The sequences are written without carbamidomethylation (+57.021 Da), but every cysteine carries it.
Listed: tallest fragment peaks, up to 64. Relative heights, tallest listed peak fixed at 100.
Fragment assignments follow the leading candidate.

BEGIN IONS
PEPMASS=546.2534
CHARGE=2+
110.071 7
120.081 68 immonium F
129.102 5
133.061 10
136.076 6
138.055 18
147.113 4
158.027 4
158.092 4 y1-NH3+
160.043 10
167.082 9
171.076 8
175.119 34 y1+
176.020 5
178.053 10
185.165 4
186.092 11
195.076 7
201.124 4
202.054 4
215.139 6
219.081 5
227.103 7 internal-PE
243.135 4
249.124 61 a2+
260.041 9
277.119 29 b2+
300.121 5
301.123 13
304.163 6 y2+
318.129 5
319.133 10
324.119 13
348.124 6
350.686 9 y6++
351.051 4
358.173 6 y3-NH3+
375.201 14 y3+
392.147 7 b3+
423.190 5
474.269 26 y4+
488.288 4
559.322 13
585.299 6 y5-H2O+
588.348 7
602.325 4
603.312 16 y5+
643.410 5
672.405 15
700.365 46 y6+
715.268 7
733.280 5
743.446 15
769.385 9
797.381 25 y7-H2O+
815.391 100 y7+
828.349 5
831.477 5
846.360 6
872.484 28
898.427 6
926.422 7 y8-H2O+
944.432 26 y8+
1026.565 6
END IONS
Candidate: FES(fo)PEVAER
Probability correct: 0.90
Also possible: none close
PTMs: formylation on S3 | Theoretical neutral mass: 1090.4931 Da | Matched intensity: 59% | Cleavages seen: 8 of 8 | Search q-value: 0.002 | Measured neutral mass: 1090.492 Da | Order not fixed by the main ion series: none

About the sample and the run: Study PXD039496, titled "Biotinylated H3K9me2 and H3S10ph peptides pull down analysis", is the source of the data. The sample derives from Mus musculus. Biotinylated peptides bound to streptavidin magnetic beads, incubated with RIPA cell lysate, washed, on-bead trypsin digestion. Recorded for this sample: strain: EGFP-SSC cell line; material: spermatogonial stem cell lysate; treatment: H3K9me2 peptide bait; time: 48 h differentiation co-culture; extract: biotin-streptavidin peptide pull-down, on-bead digest. The proteins were cleaved with trypsin. The peptides were measured on Orbitrap Fusion Lumos. These are deconvoluted peaks, so an ion of higher charge, the precursor included, can appear at its 1+ m/z.